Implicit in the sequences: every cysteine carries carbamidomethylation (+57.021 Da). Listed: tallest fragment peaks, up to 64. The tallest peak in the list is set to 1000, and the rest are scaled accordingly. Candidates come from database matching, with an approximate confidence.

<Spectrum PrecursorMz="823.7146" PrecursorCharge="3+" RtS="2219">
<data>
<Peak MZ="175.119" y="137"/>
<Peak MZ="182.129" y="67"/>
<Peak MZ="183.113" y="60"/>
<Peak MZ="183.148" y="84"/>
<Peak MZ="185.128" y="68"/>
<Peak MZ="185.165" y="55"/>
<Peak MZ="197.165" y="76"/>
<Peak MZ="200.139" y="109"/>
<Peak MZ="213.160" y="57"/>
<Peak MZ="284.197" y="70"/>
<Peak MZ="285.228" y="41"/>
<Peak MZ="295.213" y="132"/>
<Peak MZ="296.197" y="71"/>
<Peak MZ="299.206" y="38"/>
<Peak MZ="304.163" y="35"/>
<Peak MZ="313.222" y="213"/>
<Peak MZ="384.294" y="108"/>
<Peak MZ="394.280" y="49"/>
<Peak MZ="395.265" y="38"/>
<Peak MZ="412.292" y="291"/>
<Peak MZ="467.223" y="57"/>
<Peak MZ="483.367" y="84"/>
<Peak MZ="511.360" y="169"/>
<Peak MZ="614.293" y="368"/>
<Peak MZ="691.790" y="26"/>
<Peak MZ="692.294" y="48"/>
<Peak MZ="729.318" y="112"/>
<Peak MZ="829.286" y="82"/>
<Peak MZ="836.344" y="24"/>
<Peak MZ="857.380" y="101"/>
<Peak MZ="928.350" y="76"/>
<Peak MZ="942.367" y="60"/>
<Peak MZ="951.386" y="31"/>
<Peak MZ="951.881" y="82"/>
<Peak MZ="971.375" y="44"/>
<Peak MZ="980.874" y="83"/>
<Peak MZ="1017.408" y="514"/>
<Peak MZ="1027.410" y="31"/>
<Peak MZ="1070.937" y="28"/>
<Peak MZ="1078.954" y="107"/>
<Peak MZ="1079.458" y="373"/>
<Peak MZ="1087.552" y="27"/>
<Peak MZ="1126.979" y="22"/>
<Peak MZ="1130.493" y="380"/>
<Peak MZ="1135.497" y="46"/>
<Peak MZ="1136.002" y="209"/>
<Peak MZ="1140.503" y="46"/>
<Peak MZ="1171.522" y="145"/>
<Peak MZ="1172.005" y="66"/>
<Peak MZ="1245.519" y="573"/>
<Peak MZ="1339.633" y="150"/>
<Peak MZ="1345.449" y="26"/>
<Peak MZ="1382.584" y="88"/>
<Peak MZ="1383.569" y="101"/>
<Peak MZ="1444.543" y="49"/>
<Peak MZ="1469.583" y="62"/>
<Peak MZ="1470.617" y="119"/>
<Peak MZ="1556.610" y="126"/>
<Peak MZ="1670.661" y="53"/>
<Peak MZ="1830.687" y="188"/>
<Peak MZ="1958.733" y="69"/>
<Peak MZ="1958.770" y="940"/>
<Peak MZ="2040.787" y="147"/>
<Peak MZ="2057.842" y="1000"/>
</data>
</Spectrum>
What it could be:
#1 KAIVVGACNSSHDICQDFYER [confident, 99%]
Mass error: +0.3 ppm | Bond coverage: 17 of 20 | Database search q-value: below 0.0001 | Source protein: FAD/NAD(P)-binding domain-containing protein (SMACR_05687, A0A8S8ZW16) | Protein's organism: Sordaria macrospora | Measured neutral mass: 2468.122 Da
Peak annotations:
y1 175.12
b2-H2O 182.13
b2-NH3 183.11
internal AI 185.13
internal IV-CO 185.17
b2 200.14
internal IV 213.16
internal AIV 284.20
a3 285.23
b3-H2O 295.21
b3-NH3 296.20
y2 304.16
b3 313.22
a4 384.29
b4-H2O 394.28
b4-NH3 395.27
b4 412.29
y3 467.22
a5 483.37
b5 511.36
y4 614.29
y10++ 691.79
y5 729.32
y6 857.38
y15-H2O++ 942.37
y15++ 951.39
y16-NH3++ 971.38
y7 1017.41
y18++ 1078.95
b11 1087.55
y19-NH3++ 1126.98
y8 1130.49
y19++ 1135.50
y9 1245.52
b13 1339.63
y10 1382.58
y13 1670.66
y14 1830.69
y16 1958.77
y17-NH3 2040.79
y17 2057.84

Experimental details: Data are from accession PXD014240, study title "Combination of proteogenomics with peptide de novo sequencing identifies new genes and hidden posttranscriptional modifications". In terms of species, the sample is from Sordaria macrospora. The sample: strain: R19027 (wild type); genotype: wild type; genome: PRJNA391581; material: mycelium; time: 7 days; medium: BMM liquid medium; method: trypsin digestion, pH 8. Digest: trypsin.